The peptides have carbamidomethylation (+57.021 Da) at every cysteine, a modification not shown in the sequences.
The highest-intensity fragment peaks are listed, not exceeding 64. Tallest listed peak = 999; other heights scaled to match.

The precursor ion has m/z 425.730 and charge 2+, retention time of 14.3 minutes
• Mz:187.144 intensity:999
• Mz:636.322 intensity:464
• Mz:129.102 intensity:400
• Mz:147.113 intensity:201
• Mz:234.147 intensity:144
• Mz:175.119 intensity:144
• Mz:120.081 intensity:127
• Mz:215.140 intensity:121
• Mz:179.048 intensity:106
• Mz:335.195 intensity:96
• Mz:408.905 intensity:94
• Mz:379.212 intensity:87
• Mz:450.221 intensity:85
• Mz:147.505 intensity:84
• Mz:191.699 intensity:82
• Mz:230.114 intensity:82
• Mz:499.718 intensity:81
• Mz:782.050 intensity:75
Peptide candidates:
* TISVDTSK - 99%
PTMs: none
Formula: C35H63N9O15
Calculated mass: 849.4444 Da
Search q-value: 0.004
Precursor neutral mass: 849.445 Da
Assignments: {"y1-H2O": 129.10, "y1": 147.11, "a2": 187.14, "b2": 215.14, "y2": 234.15, "y3": 335.20, "y4": 450.22, "y6": 636.32}

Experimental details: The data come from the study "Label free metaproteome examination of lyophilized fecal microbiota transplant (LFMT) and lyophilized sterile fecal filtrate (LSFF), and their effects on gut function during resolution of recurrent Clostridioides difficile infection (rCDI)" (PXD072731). Sample origin: Homo sapiens. Digestion of the proteins employed trypsin. Data were collected with HCD fragmentation on Orbitrap Exploris 480.